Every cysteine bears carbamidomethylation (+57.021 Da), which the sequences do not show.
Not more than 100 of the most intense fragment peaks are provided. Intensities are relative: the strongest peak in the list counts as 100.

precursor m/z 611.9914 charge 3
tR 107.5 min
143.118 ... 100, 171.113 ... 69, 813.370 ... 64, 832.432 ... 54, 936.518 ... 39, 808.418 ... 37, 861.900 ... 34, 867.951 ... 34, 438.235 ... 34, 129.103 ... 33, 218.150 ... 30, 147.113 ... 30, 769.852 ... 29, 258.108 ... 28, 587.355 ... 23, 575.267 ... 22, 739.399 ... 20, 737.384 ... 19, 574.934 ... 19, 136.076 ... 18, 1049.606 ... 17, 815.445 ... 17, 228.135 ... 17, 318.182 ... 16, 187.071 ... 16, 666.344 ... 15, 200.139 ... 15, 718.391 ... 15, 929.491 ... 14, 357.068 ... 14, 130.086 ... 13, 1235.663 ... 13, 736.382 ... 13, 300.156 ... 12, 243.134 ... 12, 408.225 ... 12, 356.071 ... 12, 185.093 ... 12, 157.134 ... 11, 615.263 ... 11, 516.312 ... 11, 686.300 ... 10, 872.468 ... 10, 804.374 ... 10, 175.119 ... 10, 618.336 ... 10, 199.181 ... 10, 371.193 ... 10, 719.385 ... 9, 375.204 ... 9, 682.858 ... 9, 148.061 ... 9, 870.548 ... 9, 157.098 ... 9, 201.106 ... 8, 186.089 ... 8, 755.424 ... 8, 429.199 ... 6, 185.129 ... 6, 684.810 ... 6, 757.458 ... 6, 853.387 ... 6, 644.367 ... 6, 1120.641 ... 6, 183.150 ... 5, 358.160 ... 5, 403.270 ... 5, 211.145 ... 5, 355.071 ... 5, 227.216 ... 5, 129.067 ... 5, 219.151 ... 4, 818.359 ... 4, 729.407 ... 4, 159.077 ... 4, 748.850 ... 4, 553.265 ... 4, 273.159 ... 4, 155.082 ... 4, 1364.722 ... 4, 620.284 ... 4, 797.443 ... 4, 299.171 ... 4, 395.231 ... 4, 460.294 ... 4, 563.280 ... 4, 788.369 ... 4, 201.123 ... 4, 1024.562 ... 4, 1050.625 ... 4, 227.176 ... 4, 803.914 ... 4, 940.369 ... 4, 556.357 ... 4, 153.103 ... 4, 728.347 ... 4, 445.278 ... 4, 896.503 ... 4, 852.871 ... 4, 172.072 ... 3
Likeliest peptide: VAGELEDAIKAALDGYAK 99%
Chemical formula: C81H132N20O28
Precursor mass error: +0.2 ppm
Intensity explained: 56%
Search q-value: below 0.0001
Protein match: ATP synthase subunit alpha (atpA, A1B8N8)
Location: 491-508
Order not fixed by the main ion series: G15-Y16
Fragment assignments: 147.113 = y1, 218.150 = y2, 438.235 = y4, 553.265 = y5, 666.344 = y6, 737.384 = y7, 808.418 = y8, 936.518 = y9, 1049.606 = y10, 1120.641 = y11, 1235.663 = y12, 618.336 = y12^2, 682.858 = y13^2, 739.399 = y14^2, 803.914 = y15^2, 832.432 = y16^2, 867.951 = y17^2, 171.113 = b2, 228.135 = b3, 129.103 = y1-H2O, 130.086 = y1-NH3, 201.123 = y2-NH3, 153.103 = b2-H2O, 143.118 = a2, 200.139 = a3, 129.067 = AG internal, 157.134 = AI-CO internal, 159.077 = GE-CO internal, 185.129 = AI internal, 187.071 = GE internal, 243.134 = EL internal, 258.108 = AGE internal, 300.156 = GEL internal, 358.160 = LED internal, 371.193 = AGEL internal, 429.199 = GELE internal, 136.076 = immonium Y

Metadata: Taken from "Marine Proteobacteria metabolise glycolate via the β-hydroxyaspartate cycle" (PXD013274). The material is from Paracoccus denitrificans PD1222. Mid-exponential cells in minimal medium with succinate or glycolate; SDS lysis with heat and sonication, TCEP reduction, iodoacetamide alkylation, SP3 cleanup, trypsin digestion, C18 desalting; LC-MS/MS on Q Exactive. Recorded for this sample: strain: PD1222; material: cells; time: mid-exponential phase; extract: SDS lysate, tryptic peptides (SP3). The proteins had been digested by trypsin. The measurements were made on Q Exactive.